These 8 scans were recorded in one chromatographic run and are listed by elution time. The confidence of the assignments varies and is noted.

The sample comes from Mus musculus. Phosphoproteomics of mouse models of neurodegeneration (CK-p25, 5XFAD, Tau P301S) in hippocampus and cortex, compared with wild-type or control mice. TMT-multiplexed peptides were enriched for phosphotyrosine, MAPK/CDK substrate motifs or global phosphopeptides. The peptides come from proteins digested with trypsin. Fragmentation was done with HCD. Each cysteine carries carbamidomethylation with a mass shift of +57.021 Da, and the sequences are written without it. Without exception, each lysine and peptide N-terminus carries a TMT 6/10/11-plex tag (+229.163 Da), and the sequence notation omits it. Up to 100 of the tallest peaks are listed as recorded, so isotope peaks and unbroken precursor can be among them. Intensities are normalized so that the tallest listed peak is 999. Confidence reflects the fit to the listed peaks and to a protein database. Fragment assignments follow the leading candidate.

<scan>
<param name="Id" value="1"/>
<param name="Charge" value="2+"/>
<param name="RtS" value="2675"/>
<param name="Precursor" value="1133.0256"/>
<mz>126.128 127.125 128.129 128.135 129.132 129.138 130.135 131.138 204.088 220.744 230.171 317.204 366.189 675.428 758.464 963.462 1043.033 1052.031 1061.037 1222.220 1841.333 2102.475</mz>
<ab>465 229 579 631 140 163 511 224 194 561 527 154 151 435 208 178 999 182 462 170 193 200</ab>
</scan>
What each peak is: 675.428 y4, 317.204 b1, 963.462 b7, 758.464 y5-CH4SO, 230.171 cleaved tag, 126.128 reporter ion, 127.125 reporter ion, 128.129 reporter ion, 128.135 reporter ion, 129.132 reporter ion, 129.138 reporter ion, 130.135 reporter ion, 131.138 reporter ion
Shortlist:
1. SENSSTQSS[Phospho]PEM[Oxidation]PTTK (45%)
2. SENSSTQS[Phospho]SPEM[Oxidation]PTTK (10%)
3. anything else (45%)
The fragments leave the site open.

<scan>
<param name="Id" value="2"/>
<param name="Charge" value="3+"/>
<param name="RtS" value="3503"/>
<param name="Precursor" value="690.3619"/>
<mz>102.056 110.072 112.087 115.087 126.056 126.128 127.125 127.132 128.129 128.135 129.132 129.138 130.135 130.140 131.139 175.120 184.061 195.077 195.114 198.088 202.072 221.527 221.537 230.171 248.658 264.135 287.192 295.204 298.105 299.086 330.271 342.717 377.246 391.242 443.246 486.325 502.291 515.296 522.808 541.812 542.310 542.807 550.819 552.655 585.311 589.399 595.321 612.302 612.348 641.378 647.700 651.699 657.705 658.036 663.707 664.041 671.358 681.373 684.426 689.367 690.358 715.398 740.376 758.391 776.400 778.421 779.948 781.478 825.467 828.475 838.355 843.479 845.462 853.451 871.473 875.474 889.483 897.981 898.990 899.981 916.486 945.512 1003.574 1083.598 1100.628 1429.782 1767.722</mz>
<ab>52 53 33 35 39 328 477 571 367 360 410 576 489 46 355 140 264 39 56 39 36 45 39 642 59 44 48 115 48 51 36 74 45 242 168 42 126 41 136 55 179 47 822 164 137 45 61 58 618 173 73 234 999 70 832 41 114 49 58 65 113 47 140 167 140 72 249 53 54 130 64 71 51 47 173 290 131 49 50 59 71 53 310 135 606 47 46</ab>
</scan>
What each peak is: 175.120 y1, 589.399 y3, 295.204 y3 2+, 1003.574 y7, 502.291 y7 2+, 1100.628 y8, 550.819 y8 2+, 1429.782 y11, 715.398 y11 2+, 287.192 b1, 1083.598 y8-NH3, 541.812 y8-H2O 2+, 443.246 b3-H3PO4, 542.310 b4-H3PO4, 671.358 b5-H3PO4, 758.391 b6-H3PO4, 838.355 b6-H2O, 871.473 b7-H3PO4, 898.990 b14-H3PO4 2+, 657.705 parent-H3PO4 3+, 690.358 parent 3+, 195.114 int(PP), 102.056 imm E, 112.087 imm R-NH3, 230.171 cleaved tag, 126.128 reporter ion, 127.125 reporter ion, 127.132 reporter ion, 128.129 reporter ion, 128.135 reporter ion, 129.132 reporter ion, 129.138 reporter ion, 130.135 reporter ion, 130.140 reporter ion, 131.139 reporter ion, 658.036 parent-H3PO4 3+ 13C
Shortlist:
1. GSS[Phospho]VESLPPTSEGKR (55%)
2. GS[Phospho]SVESLPPTSEGKR (45%)
The fragments leave the site open.

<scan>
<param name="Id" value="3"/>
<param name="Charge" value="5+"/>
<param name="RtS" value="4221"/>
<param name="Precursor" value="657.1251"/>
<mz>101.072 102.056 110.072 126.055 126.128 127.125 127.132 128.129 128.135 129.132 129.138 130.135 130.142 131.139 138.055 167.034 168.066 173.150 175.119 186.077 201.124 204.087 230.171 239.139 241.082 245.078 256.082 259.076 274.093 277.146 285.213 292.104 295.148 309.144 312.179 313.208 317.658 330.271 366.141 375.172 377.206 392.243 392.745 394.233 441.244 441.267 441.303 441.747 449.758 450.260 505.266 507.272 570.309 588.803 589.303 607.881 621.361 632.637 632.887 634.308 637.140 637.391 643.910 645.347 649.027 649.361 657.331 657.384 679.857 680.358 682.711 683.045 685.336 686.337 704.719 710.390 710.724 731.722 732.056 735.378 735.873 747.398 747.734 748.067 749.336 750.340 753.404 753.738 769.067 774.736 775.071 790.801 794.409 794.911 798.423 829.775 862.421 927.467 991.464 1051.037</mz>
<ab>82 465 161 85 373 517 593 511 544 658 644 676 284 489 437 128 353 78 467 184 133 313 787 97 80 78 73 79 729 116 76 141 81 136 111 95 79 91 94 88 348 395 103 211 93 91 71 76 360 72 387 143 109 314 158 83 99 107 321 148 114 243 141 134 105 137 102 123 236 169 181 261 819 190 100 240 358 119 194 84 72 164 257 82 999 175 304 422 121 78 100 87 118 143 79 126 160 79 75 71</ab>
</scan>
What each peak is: 175.119 y1, 312.179 y2, 392.243 y4 2+, 449.758 y5 2+, 507.272 y6 2+, 588.803 y7 2+, 645.347 y8 2+, 377.206 b1, 505.266 b2, 634.308 b3, 749.336 b4, 862.421 b5, 991.464 b6, 441.244 y5-NH3 2+, 679.857 y9-H3PO4 2+, 794.409 y11-H3PO4 2+, 441.267 b2-CH4SO, 570.309 b3-CH4SO, 685.336 b4-CH4SO, 798.423 b5-CH4SO, 927.467 b6-CH4SO, 101.072 imm Q, 102.056 imm E, 110.072 imm H, 230.171 cleaved tag, 126.128 reporter ion, 127.125 reporter ion, 127.132 reporter ion, 128.129 reporter ion, 128.135 reporter ion, 129.132 reporter ion, 129.138 reporter ion, 130.135 reporter ion, 130.142 reporter ion, 131.139 reporter ion, 392.745 y4 2+ 13C, 441.747 y5-NH3 2+ 13C, 450.260 y5 2+ 13C, 589.303 y7 2+ 13C, 680.358 y9-H3PO4 2+ 13C, 686.337 b4-CH4SO 13C, 750.340 b4 13C, 794.911 y11-H3PO4 2+ 13C
Shortlist:
1. M[Oxidation]QEDIEM[Oxidation]TKTQS[Phospho]IYDDKNHR (98%)
Calculated monoisotopic mass: 3280.5714 Da
Residues whose order the peaks leave open: M7-S12, K17-N18

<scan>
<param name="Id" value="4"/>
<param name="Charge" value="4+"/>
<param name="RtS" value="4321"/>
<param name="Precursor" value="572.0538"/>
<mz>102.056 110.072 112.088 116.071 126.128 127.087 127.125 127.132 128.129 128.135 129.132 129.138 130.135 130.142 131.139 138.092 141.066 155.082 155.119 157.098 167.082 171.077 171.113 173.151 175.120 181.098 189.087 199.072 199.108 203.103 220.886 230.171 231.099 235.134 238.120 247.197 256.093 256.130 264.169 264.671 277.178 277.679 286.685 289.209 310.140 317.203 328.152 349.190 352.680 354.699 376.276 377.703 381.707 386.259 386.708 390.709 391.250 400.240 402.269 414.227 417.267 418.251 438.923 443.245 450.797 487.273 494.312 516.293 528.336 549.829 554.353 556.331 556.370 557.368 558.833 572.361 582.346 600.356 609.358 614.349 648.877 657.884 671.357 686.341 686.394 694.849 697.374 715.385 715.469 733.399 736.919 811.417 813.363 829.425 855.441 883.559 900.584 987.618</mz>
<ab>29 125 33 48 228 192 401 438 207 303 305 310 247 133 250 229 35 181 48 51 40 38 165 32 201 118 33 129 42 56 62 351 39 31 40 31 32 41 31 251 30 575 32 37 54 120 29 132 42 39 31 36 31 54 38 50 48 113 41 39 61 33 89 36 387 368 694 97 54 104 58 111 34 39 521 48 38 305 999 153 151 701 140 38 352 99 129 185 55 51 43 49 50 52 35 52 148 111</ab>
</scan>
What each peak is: 175.120 y1, 402.269 y5 2+, 900.584 y6, 450.797 y6 2+, 987.618 y7, 494.312 y7 2+, 558.833 y8 2+, 609.358 y9 2+, 657.884 y10 2+, 438.923 y10 3+, 686.394 y11 2+, 736.919 y12 2+, 317.203 b1, 418.251 b2, 813.363 b5, 715.469 y4-NH3, 883.559 y6-NH3, 549.829 y8-H2O 2+, 648.877 y10-H2O 2+, 400.240 b2-H2O, 487.273 b3-H3PO4, 600.356 b4-H3PO4, 715.385 b5-H3PO4, 289.209 a1, 127.087 int(GP-CO), 155.082 int(GP), 171.113 int(PT-CO), 181.098 int(PT-H2O), 199.108 int(PT), 203.103 int(TE-CO), 231.099 int(TE), 238.120 int(TGP-H2O), 256.130 int(TGP), 310.140 int(PTE-H2O), 328.152 int(PTE), 102.056 imm E, 112.088 imm R-NH3, 230.171 cleaved tag, 126.128 reporter ion, 127.125 reporter ion, 127.132 reporter ion, 128.129 reporter ion, 128.135 reporter ion, 129.132 reporter ion, 129.138 reporter ion, 130.135 reporter ion, 130.142 reporter ion, 131.139 reporter ion
Shortlist:
1. STS[Phospho]IDTGPTESPASLKR (90%)
2. ST[Phospho]SIDTGPTESPASLKR (5%)
The fragments leave the site open.
Calculated monoisotopic mass: 2284.1718 Da
Residues whose order the peaks leave open: S3-D5, A13-K16

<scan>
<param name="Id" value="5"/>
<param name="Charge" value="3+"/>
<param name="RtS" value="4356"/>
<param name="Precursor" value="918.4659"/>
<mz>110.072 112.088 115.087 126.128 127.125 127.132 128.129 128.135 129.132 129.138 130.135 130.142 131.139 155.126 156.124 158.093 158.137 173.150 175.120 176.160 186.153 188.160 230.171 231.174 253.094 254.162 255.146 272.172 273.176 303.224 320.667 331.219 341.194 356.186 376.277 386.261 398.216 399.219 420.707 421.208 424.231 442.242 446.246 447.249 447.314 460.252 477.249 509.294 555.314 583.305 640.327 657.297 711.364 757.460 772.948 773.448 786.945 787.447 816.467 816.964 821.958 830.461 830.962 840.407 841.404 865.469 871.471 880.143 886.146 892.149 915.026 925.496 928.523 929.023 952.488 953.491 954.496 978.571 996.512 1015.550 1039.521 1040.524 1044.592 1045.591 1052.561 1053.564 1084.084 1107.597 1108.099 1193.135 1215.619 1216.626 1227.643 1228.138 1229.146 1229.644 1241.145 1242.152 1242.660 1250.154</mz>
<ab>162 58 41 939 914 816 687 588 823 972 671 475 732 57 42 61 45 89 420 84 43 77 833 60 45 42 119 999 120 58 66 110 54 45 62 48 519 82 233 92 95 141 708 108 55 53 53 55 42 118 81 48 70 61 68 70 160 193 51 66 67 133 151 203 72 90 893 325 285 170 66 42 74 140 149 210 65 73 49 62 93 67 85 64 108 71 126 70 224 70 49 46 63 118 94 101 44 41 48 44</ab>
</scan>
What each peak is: 175.120 y1, 272.172 y2, 331.219 b1, 446.246 b2, 583.305 b3, 640.327 b4, 320.667 b4 2+, 711.364 b5, 356.186 b5 2+, 840.407 b6, 420.707 b6 2+, 953.491 b7, 477.249 b7 2+, 1052.561 b8, 1215.619 b9, 786.945 b10 2+, 830.461 b11 2+, 928.523 b13 2+, 1107.597 b17 2+, 158.093 y1-NH3, 254.162 y2-H2O, 255.146 y2-NH3, 341.194 y3-H3PO4, 442.242 y4-H3PO4, 996.512 y10-H3PO4, 303.224 a1, 555.314 a3, 925.496 a7, 253.094 int(DH), 110.072 imm H, 112.088 imm R-NH3, 230.171 cleaved tag, 126.128 reporter ion, 127.125 reporter ion, 127.132 reporter ion, 128.129 reporter ion, 128.135 reporter ion, 129.132 reporter ion, 129.138 reporter ion, 130.135 reporter ion, 130.142 reporter ion, 131.139 reporter ion, 231.174 cleaved tag 13C, 273.176 y2 13C, 421.208 b6 2+ 13C, 447.249 b2 13C, 787.447 b10 2+ 13C, 830.962 b11 2+ 13C, 841.404 b6 13C, 929.023 b13 2+ 13C, 954.496 b7 13C, 1053.564 b8 13C, 1216.626 b9 13C
Shortlist:
1. TDHGAEIVYKSPVVSGDTS[Phospho]PR (95%)
Calculated monoisotopic mass: 2752.3839 Da
Residues whose order the peaks leave open: P12-V13, V14-D17, T18-S19

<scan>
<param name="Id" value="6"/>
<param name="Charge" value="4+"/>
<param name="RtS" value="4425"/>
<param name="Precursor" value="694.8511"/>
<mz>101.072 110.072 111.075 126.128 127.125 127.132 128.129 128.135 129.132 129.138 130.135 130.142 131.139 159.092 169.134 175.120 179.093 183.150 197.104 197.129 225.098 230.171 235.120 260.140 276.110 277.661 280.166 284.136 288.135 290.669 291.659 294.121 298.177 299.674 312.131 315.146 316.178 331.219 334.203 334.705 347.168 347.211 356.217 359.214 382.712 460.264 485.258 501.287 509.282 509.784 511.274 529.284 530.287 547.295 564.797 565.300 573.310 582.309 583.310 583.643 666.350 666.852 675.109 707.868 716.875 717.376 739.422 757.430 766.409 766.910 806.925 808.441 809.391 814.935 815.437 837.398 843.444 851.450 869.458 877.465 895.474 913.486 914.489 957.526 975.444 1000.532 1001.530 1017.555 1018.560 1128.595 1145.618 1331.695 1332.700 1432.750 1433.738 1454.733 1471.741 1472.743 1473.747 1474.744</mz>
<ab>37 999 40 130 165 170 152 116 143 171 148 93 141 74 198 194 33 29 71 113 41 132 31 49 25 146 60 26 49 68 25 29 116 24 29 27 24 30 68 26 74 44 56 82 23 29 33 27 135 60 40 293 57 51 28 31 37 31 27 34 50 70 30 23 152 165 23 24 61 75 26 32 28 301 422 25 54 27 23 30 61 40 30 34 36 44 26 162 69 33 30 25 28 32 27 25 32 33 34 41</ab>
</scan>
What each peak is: 175.120 y1, 347.168 y3, 1017.555 y7, 509.282 y7 2+, 1145.618 y8, 573.310 y8 2+, 1331.695 y9, 666.350 y9 2+, 1432.750 y10, 716.875 y10 2+, 766.409 y11 2+, 511.274 y11 3+, 814.935 y12 2+, 359.214 b1, 460.264 b2, 547.295 b3, 757.430 b5, 1000.532 y7-NH3, 1128.595 y8-NH3, 564.797 y8-NH3 2+, 707.868 y10-H2O 2+, 529.284 b3-H2O, 739.422 b5-H2O, 913.486 b7-H3PO4, 331.219 a1, 169.134 int(PV-CO), 197.104 int(SH-CO), 197.129 int(PV), 225.098 int(SH), 235.120 int(HP), 260.140 int(TW-CO), 280.166 int(SPI-H2O), 288.135 int(TW), 298.177 int(SPI), 315.146 int(WQ), 843.444 int(PSKEGD), 101.072 imm Q, 110.072 imm H, 159.092 imm W, 230.171 cleaved tag, 126.128 reporter ion, 127.125 reporter ion, 127.132 reporter ion, 128.129 reporter ion, 128.135 reporter ion, 129.132 reporter ion, 129.138 reporter ion, 130.135 reporter ion, 130.142 reporter ion, 131.139 reporter ion, 111.075 imm H 13C, 509.784 y7 2+ 13C, 530.287 b3-H2O 13C, 565.300 y8-NH3 2+ 13C, 666.852 y9 2+ 13C, 717.376 y10 2+ 13C, 766.910 y11 2+ 13C, 815.437 y12 2+ 13C, 914.489 b7-H3PO4 13C, 1001.530 y7-NH3 13C, 1018.560 y7 13C, 1332.700 y9 13C
Shortlist:
1. ETSPIS[Phospho]SHPVTWQPSKEGDR (40%)
2. ETSPISS[Phospho]HPVTWQPSKEGDR (30%)
3. ETS[Phospho]PISSHPVTWQPSKEGDR (25%)
The fragments leave the site open.

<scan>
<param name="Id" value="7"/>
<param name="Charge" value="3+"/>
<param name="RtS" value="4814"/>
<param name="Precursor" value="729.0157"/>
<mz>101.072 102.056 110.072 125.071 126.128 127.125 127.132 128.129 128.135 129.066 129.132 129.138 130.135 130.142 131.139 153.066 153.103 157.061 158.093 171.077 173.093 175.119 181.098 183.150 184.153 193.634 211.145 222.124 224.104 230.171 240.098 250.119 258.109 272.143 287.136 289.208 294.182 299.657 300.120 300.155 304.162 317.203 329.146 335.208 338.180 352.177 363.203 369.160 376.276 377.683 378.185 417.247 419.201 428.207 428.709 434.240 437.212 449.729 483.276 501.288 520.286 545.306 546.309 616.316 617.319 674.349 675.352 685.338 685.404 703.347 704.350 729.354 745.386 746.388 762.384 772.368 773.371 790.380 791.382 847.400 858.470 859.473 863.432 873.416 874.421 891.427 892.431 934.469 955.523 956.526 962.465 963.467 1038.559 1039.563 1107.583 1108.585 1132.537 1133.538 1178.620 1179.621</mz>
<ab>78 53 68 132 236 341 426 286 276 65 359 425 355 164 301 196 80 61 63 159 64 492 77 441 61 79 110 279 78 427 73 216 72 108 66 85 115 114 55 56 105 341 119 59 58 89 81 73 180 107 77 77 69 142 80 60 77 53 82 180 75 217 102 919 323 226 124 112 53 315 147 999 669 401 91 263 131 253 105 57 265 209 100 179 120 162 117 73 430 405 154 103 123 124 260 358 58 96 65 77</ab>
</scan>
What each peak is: 175.119 y1, 304.162 y2, 417.247 y3, 545.306 y4, 674.349 y5, 745.386 y6, 858.470 y7, 955.523 y8, 317.203 b1, 501.288 b3, 616.316 b4, 703.347 b5, 790.380 b6, 891.427 b7, 962.465 b8, 158.093 y1-NH3, 287.136 y2-NH3, 1038.559 y9-H3PO4, 483.276 b3-H2O, 685.338 b5-H2O, 772.368 b6-H2O, 873.416 b7-H2O, 1132.537 b10-H3PO4, 289.208 a1, 675.352 a5, 762.384 a6, 863.432 a7, 934.469 a8, 173.093 int(TA), 183.150 int(PI-CO), 211.145 int(PI), 240.098 int(EQ-H2O), 258.109 int(EQ), 300.120 int(PSD), 329.146 int(AEQ), 101.072 imm Q, 102.056 imm E, 230.171 cleaved tag, 126.128 reporter ion, 127.125 reporter ion, 127.132 reporter ion, 128.129 reporter ion, 128.135 reporter ion, 129.132 reporter ion, 129.138 reporter ion, 130.135 reporter ion, 130.142 reporter ion, 131.139 reporter ion, 184.153 int(PI-CO) 13C, 546.309 y4 13C, 617.319 b4 13C, 704.350 b5 13C, 746.388 y6 13C, 773.371 b6-H2O 13C, 791.382 b6 13C, 859.473 y7 13C, 874.421 b7-H2O 13C, 892.431 b7 13C, 956.526 y8 13C, 963.467 b8 13C, 1039.563 y9-H3PO4 13C
Shortlist:
1. SPSDSSTAST[Phospho]PIAEQIER (90%)
2. SPSDSSTAS[Phospho]TPIAEQIER (10%)
The fragments leave the site open.
Calculated monoisotopic mass: 2184.0150 Da
Residues whose order the peaks leave open: P2-S3, S9-T10

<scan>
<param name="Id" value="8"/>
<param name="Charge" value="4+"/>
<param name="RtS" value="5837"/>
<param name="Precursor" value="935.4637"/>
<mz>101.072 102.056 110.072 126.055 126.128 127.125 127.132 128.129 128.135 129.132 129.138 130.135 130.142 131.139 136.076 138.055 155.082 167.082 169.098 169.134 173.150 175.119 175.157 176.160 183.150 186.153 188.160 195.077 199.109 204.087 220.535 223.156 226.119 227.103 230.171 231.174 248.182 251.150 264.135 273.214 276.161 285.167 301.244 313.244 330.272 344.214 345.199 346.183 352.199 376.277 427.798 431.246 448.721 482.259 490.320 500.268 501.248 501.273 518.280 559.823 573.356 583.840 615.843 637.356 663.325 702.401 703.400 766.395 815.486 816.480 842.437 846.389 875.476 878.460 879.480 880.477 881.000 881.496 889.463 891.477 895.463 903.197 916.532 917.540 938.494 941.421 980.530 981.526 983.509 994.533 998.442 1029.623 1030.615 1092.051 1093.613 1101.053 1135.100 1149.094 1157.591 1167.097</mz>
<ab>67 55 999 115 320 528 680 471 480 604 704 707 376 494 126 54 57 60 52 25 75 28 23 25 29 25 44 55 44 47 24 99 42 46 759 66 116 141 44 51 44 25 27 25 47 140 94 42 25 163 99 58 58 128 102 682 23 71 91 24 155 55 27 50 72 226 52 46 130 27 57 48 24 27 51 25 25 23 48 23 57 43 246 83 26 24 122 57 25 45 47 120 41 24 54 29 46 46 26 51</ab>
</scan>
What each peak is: 376.277 y1, 490.320 y2, 637.356 y3, 766.395 y4, 879.480 y5, 980.530 y6, 1093.613 y7, 615.843 y8 2+, 344.214 b1, 431.246 b2, 573.356 y3-CH4SO, 702.401 y4-CH4SO, 815.486 y5-CH4SO, 916.532 y6-CH4SO, 482.259 y6-NH3 2+, 1029.623 y7-CH4SO, 583.840 y8-CH4SO 2+, 500.268 b3-H3PO4, 878.460 b7-H3PO4, 352.199 int(HLT), 102.056 imm E, 110.072 imm H, 230.171 cleaved tag, 126.128 reporter ion, 127.125 reporter ion, 127.132 reporter ion, 128.129 reporter ion, 128.135 reporter ion, 129.132 reporter ion, 129.138 reporter ion, 130.135 reporter ion, 130.142 reporter ion, 131.139 reporter ion, 231.174 cleaved tag 13C, 501.273 b3-H3PO4 13C, 703.400 y4-CH4SO 13C, 880.477 y5 13C, 917.540 y6-CH4SO 13C, 981.526 y6 13C
Shortlist:
1. NSS[Phospho]PPPSPNKNNNAVDS[Phospho]GIHLTIEM[Oxidation]NK (40%)
2. NSS[Phospho]PPPS[Phospho]PNKNNNAVDSGIHLTIEM[Oxidation]NK (30%)
3. NSSPPPS[Phospho]PNKNNNAVDS[Phospho]GIHLTIEM[Oxidation]NK (30%)
The fragments leave the site open.